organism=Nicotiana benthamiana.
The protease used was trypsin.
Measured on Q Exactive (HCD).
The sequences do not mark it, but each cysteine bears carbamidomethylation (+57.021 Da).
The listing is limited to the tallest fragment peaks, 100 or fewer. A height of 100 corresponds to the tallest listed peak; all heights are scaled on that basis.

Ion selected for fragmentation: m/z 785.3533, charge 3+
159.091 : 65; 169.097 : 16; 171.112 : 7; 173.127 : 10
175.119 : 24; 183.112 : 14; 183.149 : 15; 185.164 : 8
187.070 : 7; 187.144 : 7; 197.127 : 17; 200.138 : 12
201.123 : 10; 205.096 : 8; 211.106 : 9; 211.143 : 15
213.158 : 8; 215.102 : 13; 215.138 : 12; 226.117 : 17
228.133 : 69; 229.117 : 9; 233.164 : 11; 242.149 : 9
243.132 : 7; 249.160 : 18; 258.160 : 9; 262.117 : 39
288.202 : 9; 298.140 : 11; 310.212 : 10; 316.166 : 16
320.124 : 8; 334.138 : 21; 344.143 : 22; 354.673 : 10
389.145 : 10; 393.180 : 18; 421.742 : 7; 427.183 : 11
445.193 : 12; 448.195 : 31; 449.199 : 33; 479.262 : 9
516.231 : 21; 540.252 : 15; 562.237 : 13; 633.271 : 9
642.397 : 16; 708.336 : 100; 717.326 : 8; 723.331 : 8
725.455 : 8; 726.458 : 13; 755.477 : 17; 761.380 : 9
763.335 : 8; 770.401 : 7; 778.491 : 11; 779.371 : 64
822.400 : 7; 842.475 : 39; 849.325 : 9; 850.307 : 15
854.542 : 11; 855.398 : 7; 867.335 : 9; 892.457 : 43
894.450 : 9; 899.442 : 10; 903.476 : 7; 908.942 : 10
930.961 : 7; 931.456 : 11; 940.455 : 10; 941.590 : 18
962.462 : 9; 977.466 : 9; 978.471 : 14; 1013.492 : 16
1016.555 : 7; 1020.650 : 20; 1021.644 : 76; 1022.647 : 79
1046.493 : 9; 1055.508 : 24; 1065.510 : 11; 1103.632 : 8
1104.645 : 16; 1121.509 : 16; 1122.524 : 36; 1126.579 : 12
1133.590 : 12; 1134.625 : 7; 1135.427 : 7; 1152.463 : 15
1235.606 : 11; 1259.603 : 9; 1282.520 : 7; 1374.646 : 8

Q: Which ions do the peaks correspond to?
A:
262.12  y4-NH3++
316.17  int. PAF
320.12  int. DGF
354.67  y6++
389.15  b3-NH3
393.18  y3
540.25  y4
562.24  int. PAFMD
708.34  y6
761.38  y7-H2O
779.37  y7
849.33  b7-H2O
850.31  b7-NH3
867.34  b7
892.46  y8
1055.51  y9
1135.43  b10-NH3
1152.46  b10
1259.60  y11
1282.52  b11-NH3
1374.65  y12

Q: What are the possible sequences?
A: QYNMDNTLDGFYIAPAFMDK (prob. 99%)

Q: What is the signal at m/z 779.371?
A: The ion y7 gives the peak at m/z 779.371; it corresponds to the last 7 residues (APAFMDK), charge 1+.

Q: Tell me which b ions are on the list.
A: b7 and b10.